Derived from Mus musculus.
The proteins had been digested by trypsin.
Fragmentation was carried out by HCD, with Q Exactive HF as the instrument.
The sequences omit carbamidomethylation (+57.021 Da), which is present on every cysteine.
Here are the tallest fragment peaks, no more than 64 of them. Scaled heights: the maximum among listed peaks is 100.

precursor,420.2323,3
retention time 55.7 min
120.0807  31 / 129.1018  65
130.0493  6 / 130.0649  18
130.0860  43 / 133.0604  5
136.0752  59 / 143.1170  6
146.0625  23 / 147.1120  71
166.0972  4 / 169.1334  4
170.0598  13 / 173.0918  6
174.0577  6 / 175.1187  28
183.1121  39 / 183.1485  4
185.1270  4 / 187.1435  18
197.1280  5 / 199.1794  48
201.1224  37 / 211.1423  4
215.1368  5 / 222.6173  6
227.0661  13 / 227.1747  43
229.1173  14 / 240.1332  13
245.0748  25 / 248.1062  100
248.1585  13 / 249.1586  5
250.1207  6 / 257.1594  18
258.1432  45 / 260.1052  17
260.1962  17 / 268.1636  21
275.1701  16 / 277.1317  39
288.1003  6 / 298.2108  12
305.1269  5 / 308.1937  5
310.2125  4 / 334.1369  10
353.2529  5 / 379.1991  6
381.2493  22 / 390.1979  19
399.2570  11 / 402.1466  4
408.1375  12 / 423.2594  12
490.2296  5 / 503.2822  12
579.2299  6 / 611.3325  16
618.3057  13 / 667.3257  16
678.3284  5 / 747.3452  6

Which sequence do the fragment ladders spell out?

The neutral mass is 1257.675 Da for the 3+ precursor at m/z 420.2323.

Start at 19.018 (water plus a proton) and follow the y series from the C-terminus:
y1 147.1120: +128.0942 = K
y2 275.1701: +128.0581 = Q
y3 390.1979: +115.0278 = D
y4 503.2822: +113.0843 = L/I
y5 618.3057: +115.0235 = D
y6 747.3452: +129.0395 = E
Gap from the last y ion to MH+: 511.34 = a stretch that the mass alone does not identify

Stepping through the b ions from the N-terminus, beginning from a proton (1.007):
b2 227.1747: +226.1674 = perhaps L/I + L/I
b3 298.2108: +71.0361 = A
b4 399.2570: +101.0462 = T

Between the cleavages of b 399.2570 and y 747.3452, by the precursor mass: 113.09 = L/I

From these steps alone: [226.1674 Da]ATLEDLDQK. L stands for leucine or isoleucine, which have the same mass.

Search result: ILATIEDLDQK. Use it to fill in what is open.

IL accounts for the 226.1674 gap (calc. 226.168).
Whole peptide: calculated 1257.682 Da, measured 1257.675.

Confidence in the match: confident
Ion assignments: y1-H2O (129.1018); y1-NH3 (130.0860); y1 (147.1120); a2 (199.1794); b2 (227.1747); y2-H2O (257.1594); y2-NH3 (258.1432); y2 (275.1701); b3 (298.2108); b4-H2O (381.2493); y3 (390.1979); b4 (399.2570); y4 (503.2822); y5 (618.3057); y6 (747.3452)